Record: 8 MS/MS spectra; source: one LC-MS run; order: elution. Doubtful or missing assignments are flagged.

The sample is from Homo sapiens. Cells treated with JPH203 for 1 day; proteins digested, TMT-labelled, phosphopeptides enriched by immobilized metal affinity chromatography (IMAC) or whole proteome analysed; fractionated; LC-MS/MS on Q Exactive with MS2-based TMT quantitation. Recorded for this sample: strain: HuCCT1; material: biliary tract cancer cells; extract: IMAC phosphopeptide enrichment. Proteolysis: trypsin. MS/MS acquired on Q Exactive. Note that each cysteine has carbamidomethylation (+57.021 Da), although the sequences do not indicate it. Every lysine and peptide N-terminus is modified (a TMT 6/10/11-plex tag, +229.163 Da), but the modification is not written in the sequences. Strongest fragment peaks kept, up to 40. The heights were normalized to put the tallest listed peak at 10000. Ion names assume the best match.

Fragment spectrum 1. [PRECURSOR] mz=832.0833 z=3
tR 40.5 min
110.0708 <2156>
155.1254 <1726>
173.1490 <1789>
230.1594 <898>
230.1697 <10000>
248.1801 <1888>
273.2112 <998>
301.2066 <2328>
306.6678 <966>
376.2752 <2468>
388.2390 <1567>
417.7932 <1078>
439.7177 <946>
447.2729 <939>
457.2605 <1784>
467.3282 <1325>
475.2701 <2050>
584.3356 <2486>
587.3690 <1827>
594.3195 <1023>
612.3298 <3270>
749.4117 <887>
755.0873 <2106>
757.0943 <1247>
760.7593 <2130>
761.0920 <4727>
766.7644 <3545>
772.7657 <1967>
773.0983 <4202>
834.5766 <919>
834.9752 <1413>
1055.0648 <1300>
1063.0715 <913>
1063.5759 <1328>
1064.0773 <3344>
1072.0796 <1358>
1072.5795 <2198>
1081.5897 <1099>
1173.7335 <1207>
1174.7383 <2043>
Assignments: 376.2752 (y1), 834.5766 (y3), 417.7932 (y3++), 467.3282 (y4++), 301.2066 (b1), 388.2390 (b2), 475.2701 (b3), 612.3298 (b4), 306.6678 (b4++), 1173.7335 (y8-H3PO4), 587.3690 (y8-H3PO4++), 457.2605 (b3-H2O), 594.3195 (b4-H2O), 273.2112 (a1), 447.2729 (a3), 584.3356 (a4), 110.0708 (imm H), 230.1697 (whole tag)
Sequences that fit: {"ASSHS[Phospho]SQTQGGGS[Phospho]VTKK": 0.50, "ASSHSS[Phospho]QTQGGGS[Phospho]VTKK": 0.40, "ASSHSSQT[Phospho]QGGGS[Phospho]VTKK": 0.10}
The peaks do not settle the modification site.

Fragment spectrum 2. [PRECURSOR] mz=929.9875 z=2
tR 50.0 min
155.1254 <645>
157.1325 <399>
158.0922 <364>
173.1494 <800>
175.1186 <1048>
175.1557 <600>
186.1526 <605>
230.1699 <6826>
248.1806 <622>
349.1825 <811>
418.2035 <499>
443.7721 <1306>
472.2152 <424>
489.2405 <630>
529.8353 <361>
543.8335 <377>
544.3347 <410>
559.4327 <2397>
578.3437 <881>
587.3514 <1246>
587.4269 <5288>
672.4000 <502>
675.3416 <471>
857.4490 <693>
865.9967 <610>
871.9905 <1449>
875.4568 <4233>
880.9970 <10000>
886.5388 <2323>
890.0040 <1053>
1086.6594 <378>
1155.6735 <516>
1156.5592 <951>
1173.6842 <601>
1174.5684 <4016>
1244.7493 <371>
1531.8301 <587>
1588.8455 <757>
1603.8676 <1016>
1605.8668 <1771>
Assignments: 175.1186 (y1), 349.1825 (y3), 587.4269 (b1), 886.5388 (b4), 1086.6594 (b6), 543.8335 (b6++), 1173.6842 (b7), 587.3514 (b7++), 672.4000 (b9++), 158.0922 (y1-NH3), 418.2035 (y4-H3PO4), 489.2405 (y5-H3PO4), 675.3416 (y7-H3PO4), 875.4568 (y9-H3PO4), 1174.5684 (y12-H3PO4), 1155.6735 (b7-H2O), 578.3437 (b7-H2O++), 559.4327 (a1), 880.9970 (p-H3PO4++), 230.1699 (whole tag), 544.3347 (b6++ M+1)
Sequences that fit: {"KPSDSLSVAS[Phospho]SSR": 0.90}

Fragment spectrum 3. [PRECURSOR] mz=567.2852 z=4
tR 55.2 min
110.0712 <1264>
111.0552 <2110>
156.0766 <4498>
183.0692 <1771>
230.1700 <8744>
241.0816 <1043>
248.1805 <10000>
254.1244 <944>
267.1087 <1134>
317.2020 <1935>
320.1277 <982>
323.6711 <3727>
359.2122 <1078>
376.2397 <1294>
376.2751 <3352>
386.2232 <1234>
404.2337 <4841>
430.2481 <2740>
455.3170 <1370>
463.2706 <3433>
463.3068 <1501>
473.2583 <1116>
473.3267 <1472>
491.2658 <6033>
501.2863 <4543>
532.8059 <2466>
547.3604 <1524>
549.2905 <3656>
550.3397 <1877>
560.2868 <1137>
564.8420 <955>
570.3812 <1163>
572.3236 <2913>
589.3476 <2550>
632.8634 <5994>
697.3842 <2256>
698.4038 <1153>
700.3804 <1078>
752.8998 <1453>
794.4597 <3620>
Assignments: 376.2751 (y1), 463.3068 (y2), 550.3397 (y3), 794.4597 (y5), 532.8059 (y7++), 589.3476 (y8++), 632.8634 (y9++), 697.3842 (y10++), 317.2020 (b1), 404.2337 (b2), 491.2658 (b3), 752.8998 (y11-NH3++), 386.2232 (b2-H2O), 473.2583 (b3-H2O), 560.2868 (b4-H3PO4), 376.2397 (a2), 463.2706 (a3), 230.1700 (whole tag)
Sequences that fit: {"SSSS[Phospho]SQESLNRPFSSK": 0.50, "SSSSS[Phospho]QESLNRPFSSK": 0.40, "SSS[Phospho]SSQESLNRPFSSK": 0.05}
The peaks do not settle the modification site.

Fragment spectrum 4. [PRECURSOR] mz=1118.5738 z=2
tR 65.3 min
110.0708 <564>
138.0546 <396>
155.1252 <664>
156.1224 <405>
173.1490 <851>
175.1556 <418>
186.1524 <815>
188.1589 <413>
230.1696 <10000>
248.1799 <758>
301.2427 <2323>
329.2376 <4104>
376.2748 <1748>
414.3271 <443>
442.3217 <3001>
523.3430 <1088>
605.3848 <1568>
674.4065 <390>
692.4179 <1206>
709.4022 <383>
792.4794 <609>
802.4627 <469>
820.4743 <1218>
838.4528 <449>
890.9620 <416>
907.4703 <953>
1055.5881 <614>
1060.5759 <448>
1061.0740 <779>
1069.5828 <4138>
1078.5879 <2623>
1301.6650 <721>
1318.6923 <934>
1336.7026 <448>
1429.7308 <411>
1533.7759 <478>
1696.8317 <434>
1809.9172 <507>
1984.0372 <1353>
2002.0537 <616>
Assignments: 376.2748 (y1), 523.3430 (y2), 709.4022 (y4), 838.4528 (y5), 329.2376 (b1), 442.3217 (b2), 605.3848 (b3), 692.4179 (b4), 820.4743 (b5), 907.4703 (y6-H3PO4), 1318.6923 (y10-H3PO4), 1533.7759 (y12-H3PO4), 1696.8317 (y13-H3PO4), 1809.9172 (y14-H3PO4), 674.4065 (b4-H2O), 802.4627 (b5-H2O), 301.2427 (a1), 414.3271 (a2), 792.4794 (a5), 1069.5828 (p-H3PO4++), 230.1696 (whole tag)
Sequences that fit: {"VIYSQPSARS[Phospho]EGEFK": 0.80, "VIYSQPS[Phospho]ARSEGEFK": 0.20}
The peaks do not settle the modification site.

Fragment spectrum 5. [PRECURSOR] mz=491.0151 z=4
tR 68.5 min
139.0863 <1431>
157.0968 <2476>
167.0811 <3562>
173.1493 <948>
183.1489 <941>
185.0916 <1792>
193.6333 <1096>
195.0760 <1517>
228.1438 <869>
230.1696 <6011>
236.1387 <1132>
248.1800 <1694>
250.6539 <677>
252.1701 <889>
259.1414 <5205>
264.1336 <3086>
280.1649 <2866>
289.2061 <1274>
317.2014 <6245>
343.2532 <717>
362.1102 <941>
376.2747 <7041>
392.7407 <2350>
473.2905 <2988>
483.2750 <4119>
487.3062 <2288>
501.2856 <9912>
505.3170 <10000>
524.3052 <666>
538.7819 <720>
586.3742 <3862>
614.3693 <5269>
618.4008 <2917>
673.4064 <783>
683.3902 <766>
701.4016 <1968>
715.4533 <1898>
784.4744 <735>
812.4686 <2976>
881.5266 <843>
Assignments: 376.2747 (y1), 505.3170 (y2), 618.4008 (y3), 715.4533 (y4), 538.7819 (y7++), 317.2014 (b1), 501.2856 (b3), 614.3693 (b4), 701.4016 (b5), 487.3062 (y2-H2O), 784.4744 (y5-H3PO4), 392.7407 (y5-H3PO4++), 881.5266 (y6-H3PO4), 483.2750 (b3-H2O), 683.3902 (b5-H2O), 289.2061 (a1), 473.2905 (a3), 586.3742 (a4), 673.4064 (a5), 157.0968 (int. PS-CO), 167.0811 (int. PS-H2O), 185.0916 (int. PS), 362.1102 (int. PPS[Phospho]), 230.1696 (whole tag)
Sequences that fit: {"SPSLSPSPPS[Phospho]PLEK": 0.90, "SPSLSPS[Phospho]PPSPLEK": 0.10}
The peaks do not settle the modification site.

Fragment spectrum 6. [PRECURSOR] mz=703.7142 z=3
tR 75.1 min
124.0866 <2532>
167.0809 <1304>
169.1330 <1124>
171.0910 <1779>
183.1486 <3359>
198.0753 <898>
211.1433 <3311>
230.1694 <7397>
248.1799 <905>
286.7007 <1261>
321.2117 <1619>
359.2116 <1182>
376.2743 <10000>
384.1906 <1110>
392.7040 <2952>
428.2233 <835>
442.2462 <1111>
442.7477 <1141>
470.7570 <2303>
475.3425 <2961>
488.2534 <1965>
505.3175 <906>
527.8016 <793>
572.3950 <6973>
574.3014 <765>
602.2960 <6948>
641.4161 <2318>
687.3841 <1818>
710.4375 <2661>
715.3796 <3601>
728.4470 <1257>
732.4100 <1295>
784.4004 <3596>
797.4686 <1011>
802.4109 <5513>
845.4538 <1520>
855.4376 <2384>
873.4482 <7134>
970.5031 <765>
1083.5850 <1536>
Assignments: 376.2743 (y1), 475.3425 (y2), 572.3950 (y3), 286.7007 (y3++), 359.2116 (b1), 488.2534 (b2), 602.2960 (b3), 715.3796 (b4), 802.4109 (b5), 873.4482 (b6), 970.5031 (b7), 1083.5850 (b8), 641.4161 (y4-H3PO4), 321.2117 (y4-H3PO4++), 728.4470 (y5-H3PO4), 784.4004 (b5-H2O), 855.4376 (b6-H2O), 574.3014 (a3), 687.3841 (a4), 845.4538 (a6), 183.1486 (int. PL-CO), 211.1433 (int. PL), 230.1694 (whole tag)
Sequences that fit: {"EENISAPLISSS[Phospho]PVK": 0.95}

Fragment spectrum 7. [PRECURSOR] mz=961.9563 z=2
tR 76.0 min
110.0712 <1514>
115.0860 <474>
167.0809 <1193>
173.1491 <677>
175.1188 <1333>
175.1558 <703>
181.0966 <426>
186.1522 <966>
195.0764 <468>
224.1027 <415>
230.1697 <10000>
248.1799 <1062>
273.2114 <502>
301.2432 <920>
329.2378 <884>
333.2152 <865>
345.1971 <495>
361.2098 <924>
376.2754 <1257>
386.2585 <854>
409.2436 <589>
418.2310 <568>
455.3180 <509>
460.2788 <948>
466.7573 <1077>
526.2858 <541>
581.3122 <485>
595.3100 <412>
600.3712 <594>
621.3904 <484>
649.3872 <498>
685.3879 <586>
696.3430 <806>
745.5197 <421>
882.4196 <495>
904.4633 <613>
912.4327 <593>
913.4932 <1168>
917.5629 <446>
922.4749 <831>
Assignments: 175.1188 (y1), 361.2098 (b1), 418.2310 (b2), 685.3879 (b5), 913.4932 (b7), 912.4327 (y8-H3PO4), 333.2152 (a1), 110.0712 (imm H), 230.1697 (whole tag)
Sequences that fit: {"MGPLGLDHMAS[Phospho]SIER": 0.45, "MGPLGLDHMASS[Phospho]IER": 0.45}
The peaks do not settle the modification site.

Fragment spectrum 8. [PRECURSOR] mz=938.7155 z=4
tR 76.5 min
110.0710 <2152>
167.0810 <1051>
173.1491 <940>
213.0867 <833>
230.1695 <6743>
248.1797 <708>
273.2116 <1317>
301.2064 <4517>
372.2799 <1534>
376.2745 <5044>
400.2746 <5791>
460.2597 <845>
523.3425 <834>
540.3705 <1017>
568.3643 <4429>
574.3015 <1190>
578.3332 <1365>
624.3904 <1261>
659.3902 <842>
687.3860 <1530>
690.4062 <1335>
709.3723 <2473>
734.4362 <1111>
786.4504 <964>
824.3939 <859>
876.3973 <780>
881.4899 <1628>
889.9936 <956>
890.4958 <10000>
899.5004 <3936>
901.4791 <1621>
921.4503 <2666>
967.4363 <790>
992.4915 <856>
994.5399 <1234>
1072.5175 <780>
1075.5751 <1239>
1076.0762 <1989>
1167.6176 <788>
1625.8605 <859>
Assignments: 376.2745 (y1), 578.3332 (y3), 709.3723 (y4), 824.3939 (y5), 921.4503 (y6), 992.4915 (y7), 1075.5751 (y19++), 301.2064 (b1), 400.2746 (b2), 568.3643 (b4), 734.4362 (b6-H3PO4), 273.2116 (a1), 372.2799 (a2), 540.3705 (a4), 213.0867 (int. PD), 110.0710 (imm H), 230.1695 (whole tag), 1076.0762 (y19++ M+1)
Sequences that fit: {"AVPAPS[Phospho]PGPTHNS[Phospho]PELGRPPAAGVLAPDMSDK": 0.75, "AVPAPS[Phospho]PGPT[Phospho]HNSPELGRPPAAGVLAPDMSDK": 0.10, "something unlisted": 0.15}
The peaks do not settle the modification site.